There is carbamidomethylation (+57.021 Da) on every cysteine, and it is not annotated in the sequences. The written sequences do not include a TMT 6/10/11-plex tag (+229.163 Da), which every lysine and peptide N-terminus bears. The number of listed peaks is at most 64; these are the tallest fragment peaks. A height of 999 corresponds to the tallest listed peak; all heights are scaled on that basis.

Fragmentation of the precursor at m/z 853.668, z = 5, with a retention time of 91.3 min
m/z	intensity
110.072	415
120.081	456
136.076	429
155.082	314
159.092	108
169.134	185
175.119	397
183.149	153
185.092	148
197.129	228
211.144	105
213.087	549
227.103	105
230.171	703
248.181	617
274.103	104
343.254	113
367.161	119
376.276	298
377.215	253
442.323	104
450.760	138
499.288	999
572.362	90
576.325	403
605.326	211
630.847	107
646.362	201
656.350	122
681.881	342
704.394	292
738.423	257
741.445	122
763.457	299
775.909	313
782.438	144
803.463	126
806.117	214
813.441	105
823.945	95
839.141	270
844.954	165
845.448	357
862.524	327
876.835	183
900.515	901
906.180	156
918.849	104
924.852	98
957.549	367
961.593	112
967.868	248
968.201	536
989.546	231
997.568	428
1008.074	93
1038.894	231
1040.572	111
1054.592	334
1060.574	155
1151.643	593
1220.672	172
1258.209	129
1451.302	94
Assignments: 175.119 y1 +R, 377.215 y3 +TT, 605.326 y5 +ID, 704.394 y6 +V, 803.463 y7 +V, 900.515 y8 +P, 450.760 y8^2, 997.568 y9 +P, 499.288 y9^2, 1054.592 y10 +G, 1151.643 y11 +P, 576.325 y11^2, 646.362 b7^2, 681.881 b8^2 +A, 738.423 b9^2 +I, 782.438 b17^3, 806.117 b18^3 +A, 1258.209 b19^2 +V, 839.141 b19^3, 876.835 b20^3 +L, 924.852 b22^3 +SG, 1451.302 b23^2 +E, 967.868 b23^3, 1220.672 b31^3, 155.082 internal PG, 169.134 internal PV-CO, 185.092 internal PD-CO, 197.129 internal PV, 213.087 internal PD, 227.103 internal EP, 274.103 internal DAS, 367.161 internal PDPG, 136.076 immonium Y, 230.171 intact tag, 968.201 b23^3 iso1
Suggested sequence: QGNKYNQAILDASDRLVAVLSGEPDPGPPVVIDTTR (almost certain, 99%)
Modifications: only the fixed ones; Theoretical neutral mass: 4263.2905 Da; Matched intensity: 64%; Backbone bonds with an ion: 18 of 35; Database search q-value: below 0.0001; Precursor neutral mass: 4263.304 Da; Residues whose order the peaks leave open: Q1-Q7, L10-V17, S21-G22, P24-D25, I32-D33

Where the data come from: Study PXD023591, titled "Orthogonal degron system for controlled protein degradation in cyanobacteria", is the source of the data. Source organism: Synechococcus elongatus PCC 7942 = FACHB-805. Proteins were subjected to digestion with trypsin.